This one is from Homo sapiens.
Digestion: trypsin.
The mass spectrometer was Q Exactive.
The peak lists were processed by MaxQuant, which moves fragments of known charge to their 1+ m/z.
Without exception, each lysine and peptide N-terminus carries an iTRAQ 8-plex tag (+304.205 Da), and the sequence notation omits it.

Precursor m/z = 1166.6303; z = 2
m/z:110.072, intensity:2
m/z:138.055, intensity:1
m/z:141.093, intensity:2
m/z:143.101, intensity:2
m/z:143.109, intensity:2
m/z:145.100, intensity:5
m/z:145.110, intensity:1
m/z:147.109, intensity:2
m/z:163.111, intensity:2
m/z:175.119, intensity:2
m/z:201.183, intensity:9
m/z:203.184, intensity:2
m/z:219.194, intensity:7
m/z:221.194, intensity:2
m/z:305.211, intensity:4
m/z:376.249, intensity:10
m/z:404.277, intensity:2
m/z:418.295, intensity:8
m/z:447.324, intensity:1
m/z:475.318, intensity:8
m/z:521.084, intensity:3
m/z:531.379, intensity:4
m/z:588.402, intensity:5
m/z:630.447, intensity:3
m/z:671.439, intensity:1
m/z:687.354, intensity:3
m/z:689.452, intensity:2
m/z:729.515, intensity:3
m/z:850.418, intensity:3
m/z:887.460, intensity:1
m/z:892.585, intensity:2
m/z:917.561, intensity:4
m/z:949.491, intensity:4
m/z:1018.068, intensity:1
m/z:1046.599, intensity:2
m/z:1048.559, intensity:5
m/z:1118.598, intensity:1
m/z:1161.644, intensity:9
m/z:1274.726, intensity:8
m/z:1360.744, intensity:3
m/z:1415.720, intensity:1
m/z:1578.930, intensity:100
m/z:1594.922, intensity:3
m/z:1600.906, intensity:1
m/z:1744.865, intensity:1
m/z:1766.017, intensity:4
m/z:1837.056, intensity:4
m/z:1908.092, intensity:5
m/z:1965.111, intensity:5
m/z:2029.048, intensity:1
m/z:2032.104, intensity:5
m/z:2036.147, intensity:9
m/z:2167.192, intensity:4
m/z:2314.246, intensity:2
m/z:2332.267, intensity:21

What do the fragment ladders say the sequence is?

The precursor ion at m/z 1166.6303 carries charge 2+, so its neutral mass is 2331.246 Da.

With a proton (1.007) as the starting point, the b ladder from the N-terminus reads:
b1 376.249: +375.242 = A with the terminal +304.21
b2 475.318: +99.069 = V
b3 588.402: +113.084 = L/I
b4 689.452: +101.050 = T
b6 917.561: +228.109 = possibly D + L/I, or E + V, or M + P
b7 1046.599: +129.038 = E
b? 1766.017: +719.418 = an open gap
b? 1837.056: +71.039 = A
b? 1908.092: +71.036 = A
b? 1965.111: +57.019 = G
b? 2036.147: +71.036 = A
b? 2167.192: +131.045 = M
Step from the final b ion to the whole peptide (MH+ - H2O): 147.05 = F

From these steps alone: AVLT(228.109 Da)E(719.418 Da)AAGAMF. Leu and Ile weigh the same, so both are written L.

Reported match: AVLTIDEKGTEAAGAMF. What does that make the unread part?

Gap 228.109 -> ID (228.111)
Gap 719.418 -> K(+304.21)GTE (719.412)
Total: 2331.261 Da calculated, 2331.246 Da from the precursor.

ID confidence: very strong
Assignments:
1415.720	y(11)+
1744.865	y(14)+
376.249	b(1)+
475.318	b(2)+
588.402	b(3)+
689.452	b(4)+
917.561	b(6)+
1046.599	b(7)+
1766.017	b(11)+
1837.056	b(12)+
1908.092	b(13)+
1965.111	b(14)+
2036.147	b(15)+
2167.192	b(16)+
671.439	b(4)-H2O+
447.324	a(2)+
2332.267	p+
305.211	whole tag